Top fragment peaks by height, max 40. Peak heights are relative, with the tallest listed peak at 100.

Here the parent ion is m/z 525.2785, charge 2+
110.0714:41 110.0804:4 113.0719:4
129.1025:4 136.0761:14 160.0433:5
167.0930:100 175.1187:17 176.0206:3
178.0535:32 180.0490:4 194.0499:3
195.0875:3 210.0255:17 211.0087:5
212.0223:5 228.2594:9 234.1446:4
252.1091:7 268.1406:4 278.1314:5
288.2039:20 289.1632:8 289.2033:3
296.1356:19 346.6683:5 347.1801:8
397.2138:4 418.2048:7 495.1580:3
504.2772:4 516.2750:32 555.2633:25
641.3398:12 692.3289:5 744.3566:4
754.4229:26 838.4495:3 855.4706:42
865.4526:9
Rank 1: H(cam)TLHSEIR
Chance of being right: 0.65
Close rivals: (cam)-HTLHSEIR (0.25)
Neutral mass: 1048.542 Da
Peaks accounted for (best match): 110.07 immonium H, 167.09 a(1)+, 175.12 y(1)+, 268.14 a(2)+, 288.20 y(2)+, 296.14 b(2)+, 504.28 y(4)+, 516.28 precursor-H2O++, 641.34 y(5)+, 754.42 y(6)+, 838.45 y(7)-NH3+, 855.47 y(7)+

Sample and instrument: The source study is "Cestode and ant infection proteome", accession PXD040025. Sample source (organism): Temnothorax nylanderi. Protease: trypsin. Tandem mass spectra were obtained on Q Exactive HF by means of HCD fragmentation.